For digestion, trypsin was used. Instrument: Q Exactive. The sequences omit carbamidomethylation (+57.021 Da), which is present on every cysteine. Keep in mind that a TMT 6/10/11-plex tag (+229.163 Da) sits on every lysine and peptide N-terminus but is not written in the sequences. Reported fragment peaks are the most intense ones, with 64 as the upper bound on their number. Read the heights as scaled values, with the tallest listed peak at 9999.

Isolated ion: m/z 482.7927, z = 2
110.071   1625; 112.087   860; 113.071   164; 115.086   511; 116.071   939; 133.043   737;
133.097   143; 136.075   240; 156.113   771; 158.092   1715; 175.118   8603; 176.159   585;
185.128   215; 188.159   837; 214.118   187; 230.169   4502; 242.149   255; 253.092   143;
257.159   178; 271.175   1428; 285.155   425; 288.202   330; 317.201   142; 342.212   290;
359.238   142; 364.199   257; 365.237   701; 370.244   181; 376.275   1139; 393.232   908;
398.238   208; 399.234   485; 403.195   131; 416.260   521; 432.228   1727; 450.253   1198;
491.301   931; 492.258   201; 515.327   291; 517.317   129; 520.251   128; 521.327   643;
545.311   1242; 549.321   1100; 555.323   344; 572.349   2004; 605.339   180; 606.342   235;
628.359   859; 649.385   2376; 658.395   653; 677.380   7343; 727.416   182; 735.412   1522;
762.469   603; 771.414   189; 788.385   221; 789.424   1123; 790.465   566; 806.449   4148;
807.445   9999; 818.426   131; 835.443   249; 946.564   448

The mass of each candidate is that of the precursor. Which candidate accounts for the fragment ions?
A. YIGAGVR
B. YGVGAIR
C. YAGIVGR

Option B, YGVGAIR.

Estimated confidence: 0.99
Ion assignments: y1 175.118, y2 288.202, y3 359.238, y4 416.260, y5 515.327, y6 572.349, b1 393.232, b2 450.253, b3 549.321, b4 606.342, b5 677.380, b6 790.465, y1-17 158.092, y2-17 271.175, y3-17 342.212, y4-17 399.234, y6-17 555.323, a1 365.237, a3 521.327, a5 649.385, a6 762.469, int AI 185.128, int GVG 214.118, int GAI 242.149, int GVGA 285.155, imm. R-17 112.087, imm. Y 136.075, cleaved tag 230.169